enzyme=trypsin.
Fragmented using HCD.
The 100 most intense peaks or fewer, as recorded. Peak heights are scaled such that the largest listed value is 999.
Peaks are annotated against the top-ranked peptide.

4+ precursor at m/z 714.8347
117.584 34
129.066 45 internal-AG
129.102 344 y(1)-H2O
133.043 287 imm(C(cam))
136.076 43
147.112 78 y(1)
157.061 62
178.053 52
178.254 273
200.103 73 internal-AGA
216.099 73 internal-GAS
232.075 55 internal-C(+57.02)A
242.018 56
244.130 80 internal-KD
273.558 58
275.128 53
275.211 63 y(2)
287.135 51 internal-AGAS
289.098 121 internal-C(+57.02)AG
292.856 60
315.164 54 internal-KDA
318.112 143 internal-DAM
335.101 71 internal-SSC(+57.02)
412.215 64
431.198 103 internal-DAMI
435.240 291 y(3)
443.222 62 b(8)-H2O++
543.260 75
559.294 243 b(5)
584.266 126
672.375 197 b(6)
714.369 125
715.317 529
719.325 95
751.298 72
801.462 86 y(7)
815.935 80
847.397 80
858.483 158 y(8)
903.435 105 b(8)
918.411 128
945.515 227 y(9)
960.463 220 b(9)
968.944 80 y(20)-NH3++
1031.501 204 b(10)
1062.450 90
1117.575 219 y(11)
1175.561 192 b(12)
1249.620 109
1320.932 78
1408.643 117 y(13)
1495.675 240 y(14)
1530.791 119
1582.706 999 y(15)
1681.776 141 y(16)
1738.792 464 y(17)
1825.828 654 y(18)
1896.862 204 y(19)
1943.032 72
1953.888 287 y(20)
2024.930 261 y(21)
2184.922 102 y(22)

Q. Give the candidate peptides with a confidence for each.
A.
* IKDAMIC(+57.02)AGASGVSSC(+57.02)MGDSGGPLVC(+57.02)KK (secure, 99%)

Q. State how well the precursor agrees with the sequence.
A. Theoretical m/z 714.8350; mass error -0.4 ppm.

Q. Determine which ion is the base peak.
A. m/z 1582.706 = y(15); the last 15 residues (SSCMGDSGGPLVCKK), charge 1+.